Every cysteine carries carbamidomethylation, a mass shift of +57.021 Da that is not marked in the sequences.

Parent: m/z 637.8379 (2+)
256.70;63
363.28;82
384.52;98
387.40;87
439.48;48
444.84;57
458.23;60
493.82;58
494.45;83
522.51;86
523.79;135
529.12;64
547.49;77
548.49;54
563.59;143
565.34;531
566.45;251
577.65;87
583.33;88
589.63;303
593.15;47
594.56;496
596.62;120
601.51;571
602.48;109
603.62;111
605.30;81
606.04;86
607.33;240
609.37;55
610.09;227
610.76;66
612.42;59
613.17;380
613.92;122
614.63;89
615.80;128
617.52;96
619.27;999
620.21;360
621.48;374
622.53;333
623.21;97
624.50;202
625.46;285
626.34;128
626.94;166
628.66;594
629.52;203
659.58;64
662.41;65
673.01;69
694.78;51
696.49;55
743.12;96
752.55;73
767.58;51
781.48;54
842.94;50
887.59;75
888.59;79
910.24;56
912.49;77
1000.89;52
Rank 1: CLIHEGAMPIK[+6.0201] 0.95
Theoretical neutral mass: 1273.6618 Da; Mass error: -0.5 ppm; Backbone bonds with an ion: 4 of 10; Protein: Basement membrane-specific heparan sulfate proteoglycan core protein (Hspg2, Q05793); Position in protein: 2365-2375; Protein's organism: Mus musculus; Precursor neutral mass: 1273.661 Da
Peak annotations: y3 (363.28); b3 (387.40); y8++ (444.84); y4 (494.45); y5 (565.34); y5 isotope (566.45); y6-NH3 (605.30); prec-H2O++ (628.66); b7 (781.48); y8 (888.59); b8 (912.49)

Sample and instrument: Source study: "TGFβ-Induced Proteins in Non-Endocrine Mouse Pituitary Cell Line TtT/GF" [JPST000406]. Organism: Mus musculus. Sample conditions: strain: TtT/GF; material: cultured cells; silac mix: vehicle (light) and SB431542 TGFβ receptor I inhibitor (heavy); fraction: fraction 13. Protein digestion was performed with trypsin. Recorded on LTQ Orbitrap. Fragments were measured at unit resolution, so match them within 0.5 m/z.